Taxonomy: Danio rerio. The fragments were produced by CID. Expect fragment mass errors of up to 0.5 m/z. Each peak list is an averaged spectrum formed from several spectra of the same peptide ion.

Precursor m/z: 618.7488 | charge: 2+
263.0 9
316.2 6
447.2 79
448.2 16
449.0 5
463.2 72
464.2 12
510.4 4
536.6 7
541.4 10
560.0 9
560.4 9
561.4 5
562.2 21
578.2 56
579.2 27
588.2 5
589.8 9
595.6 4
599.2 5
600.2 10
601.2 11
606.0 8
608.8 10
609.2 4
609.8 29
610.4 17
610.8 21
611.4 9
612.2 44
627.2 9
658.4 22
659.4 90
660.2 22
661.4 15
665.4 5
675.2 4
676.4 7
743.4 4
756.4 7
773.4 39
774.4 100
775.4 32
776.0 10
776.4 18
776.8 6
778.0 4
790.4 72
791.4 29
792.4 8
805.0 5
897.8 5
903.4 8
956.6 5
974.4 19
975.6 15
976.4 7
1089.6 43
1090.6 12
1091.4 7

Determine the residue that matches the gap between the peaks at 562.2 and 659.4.
Peak-to-peak difference 97.2; matches proline (P), residue mass 97.1.

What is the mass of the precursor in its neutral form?
Subtract 1.00728 from the m/z and multiply the result by 2: 1235.483 Da.

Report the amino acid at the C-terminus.
Glutamate, E.

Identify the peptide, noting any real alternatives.
1. VSFEDPDPSDE (confidence 99%)

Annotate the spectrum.
y(2) 263.0; b(3)-H2O 316.2; y(4) 447.2; y(4) M+1 448.2; b(4) 463.2; b(4) M+1 464.2; y(5) 562.2; b(5) 578.2; b(5) M+1 579.2; parent-H2O 2+ 609.8; y(6) 659.4; b(6) 675.2; y(7)-H2O 756.4; y(7) 774.4; y(7) M+1 775.4; b(7) 790.4; b(7) M+1 791.4; y(8) 903.4; b(9) 974.4; b(9) M+1 975.6; b(10) 1089.6; b(10) M+1 1090.6

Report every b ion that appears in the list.
b4, b5, b6, b7, b9 and b10.

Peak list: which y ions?
y2, y4, y5, y6, y7 and y8.